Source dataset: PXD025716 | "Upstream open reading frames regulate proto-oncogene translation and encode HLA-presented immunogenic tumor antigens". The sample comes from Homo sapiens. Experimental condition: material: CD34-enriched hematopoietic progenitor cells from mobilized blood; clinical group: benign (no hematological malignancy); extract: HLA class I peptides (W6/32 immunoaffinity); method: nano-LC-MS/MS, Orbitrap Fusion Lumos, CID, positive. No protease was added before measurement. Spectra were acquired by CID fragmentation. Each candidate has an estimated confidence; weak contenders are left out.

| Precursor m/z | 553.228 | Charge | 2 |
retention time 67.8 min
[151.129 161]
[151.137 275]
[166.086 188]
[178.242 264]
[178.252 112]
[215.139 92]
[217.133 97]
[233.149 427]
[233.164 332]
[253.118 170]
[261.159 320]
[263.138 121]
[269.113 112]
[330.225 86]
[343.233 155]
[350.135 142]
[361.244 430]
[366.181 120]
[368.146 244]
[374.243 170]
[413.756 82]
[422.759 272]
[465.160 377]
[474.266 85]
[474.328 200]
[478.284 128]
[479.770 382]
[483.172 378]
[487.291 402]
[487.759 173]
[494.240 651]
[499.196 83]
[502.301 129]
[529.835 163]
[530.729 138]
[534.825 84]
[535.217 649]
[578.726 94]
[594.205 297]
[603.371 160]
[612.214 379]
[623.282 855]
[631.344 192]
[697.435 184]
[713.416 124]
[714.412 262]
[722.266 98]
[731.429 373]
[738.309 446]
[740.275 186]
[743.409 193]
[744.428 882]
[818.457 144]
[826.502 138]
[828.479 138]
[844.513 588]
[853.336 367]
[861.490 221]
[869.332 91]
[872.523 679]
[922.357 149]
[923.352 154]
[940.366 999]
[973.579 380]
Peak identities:
mz,ion
166.086,y1
253.118,y2
368.146,y3
483.172,y4
612.214,y5
740.275,y6
366.181,b3
494.240,b4
623.282,b5
738.309,b6
853.336,b7
940.366,b8
350.135,y3-H2O
465.160,y4-H2O
594.205,y5-H2O
722.266,y6-H2O
869.332,y7-H2O
922.357,b8-H2O
Candidate: FAFQEDDSF
Estimated confidence: 99%
Modifications: none | Chemical formula: C51H64N10O18 | Calculated monoisotopic mass: 1104.4400 Da | Bonds covered: 6 of 8 | Order taken from the database: F1-F3
Apparently also in the isolation window: FLIQEIKTL [z=2] - y2 233.149, b2 261.159, y3 361.244, b3 374.243, y4 474.328, b4 502.301, y5 603.371, b5 631.344, y6 731.429, b6 744.428, y7 844.513, b7 872.523